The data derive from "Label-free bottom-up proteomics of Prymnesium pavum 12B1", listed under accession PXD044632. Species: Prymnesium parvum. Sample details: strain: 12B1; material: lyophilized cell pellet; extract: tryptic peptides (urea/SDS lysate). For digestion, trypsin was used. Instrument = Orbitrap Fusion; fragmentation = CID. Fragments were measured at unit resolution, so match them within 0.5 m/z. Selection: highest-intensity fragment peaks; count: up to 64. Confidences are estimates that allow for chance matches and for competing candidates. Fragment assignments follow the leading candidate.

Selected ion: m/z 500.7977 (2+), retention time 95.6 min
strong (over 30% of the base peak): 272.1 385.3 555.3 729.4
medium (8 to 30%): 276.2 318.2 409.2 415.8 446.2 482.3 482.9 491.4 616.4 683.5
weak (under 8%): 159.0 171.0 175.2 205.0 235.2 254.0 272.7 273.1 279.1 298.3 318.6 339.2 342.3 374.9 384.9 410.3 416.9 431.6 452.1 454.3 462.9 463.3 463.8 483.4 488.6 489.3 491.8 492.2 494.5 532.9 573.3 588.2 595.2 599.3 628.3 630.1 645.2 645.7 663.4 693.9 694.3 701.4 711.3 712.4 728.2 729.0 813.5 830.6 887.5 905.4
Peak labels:
y1 175.2
y2 272.1
y3 385.3
y5 555.3
y6 683.5
y7 830.6
y7++ 415.8
b2 171.0
b3 318.2
b4 446.2
b6 616.4
b7 729.4
b6-NH3 599.3
b7-H2O 711.3
precursor-H2O++ 491.8
Top candidate: GLFQGLLPR 0.50; alternatively GLFQGLIPR 0.50
Leucine and isoleucine cannot be told apart here.
Neutral mass: 999.581 Da